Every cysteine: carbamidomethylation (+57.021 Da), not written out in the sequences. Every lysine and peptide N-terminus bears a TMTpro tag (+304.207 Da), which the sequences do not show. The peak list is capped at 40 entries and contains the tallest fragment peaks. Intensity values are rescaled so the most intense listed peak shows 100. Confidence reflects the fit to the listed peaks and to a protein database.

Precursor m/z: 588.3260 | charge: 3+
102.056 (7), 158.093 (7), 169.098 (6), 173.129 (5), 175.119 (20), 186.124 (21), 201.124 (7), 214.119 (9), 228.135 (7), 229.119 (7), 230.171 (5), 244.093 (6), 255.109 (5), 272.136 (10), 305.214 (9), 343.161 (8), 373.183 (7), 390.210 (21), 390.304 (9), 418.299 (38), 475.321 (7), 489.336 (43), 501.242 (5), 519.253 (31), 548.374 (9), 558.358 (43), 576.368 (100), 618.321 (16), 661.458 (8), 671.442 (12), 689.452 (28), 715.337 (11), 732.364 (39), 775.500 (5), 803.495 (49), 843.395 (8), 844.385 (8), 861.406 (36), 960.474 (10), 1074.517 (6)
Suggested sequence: LASINVENVETNR
Probability: 99%
Mods: only the fixed ones | Precursor error: +0.9 ppm | Bond coverage: 11 of 12 | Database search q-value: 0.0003 | Order not fixed by the main ion series: T11-N12
Identified fragments: b3+ = 576.37, b5+ = 803.50, b2+ = 489.34, b3-H2O+ = 558.36, y6+ = 732.36, b1+ = 418.30, y7+ = 861.41, y4+ = 519.25, b4+ = 689.45, y3+ = 390.21, internal NV-CO = 186.12, y1+ = 175.12, y5+ = 618.32, b4-H2O+ = 671.44, y6-NH3+ = 715.34, y8+ = 960.47, y2-NH3+ = 272.14, a1+ = 390.30, tag ion = 305.21, a3+ = 548.37, internal NV = 214.12, y7-NH3+ = 844.39, y7-H2O+ = 843.40, a4+ = 661.46, internal NVE = 343.16, internal SI = 201.12, internal IN = 228.14, y1-NH3+ = 158.09, y3-NH3+ = 373.18, internal VE = 229.12, imm. E = 102.06, y9+ = 1074.52, internal EN = 244.09, y4-H2O+ = 501.24, internal SI-CO = 173.13, a5+ = 775.50

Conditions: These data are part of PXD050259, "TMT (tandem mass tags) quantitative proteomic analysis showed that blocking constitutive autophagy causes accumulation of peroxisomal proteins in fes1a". Species: Arabidopsis thaliana. Sample conditions: material: seedlings; medium: MS solid medium. Digestion was done with trypsin. Spectra from Q Exactive HF, fragmentation method HCD.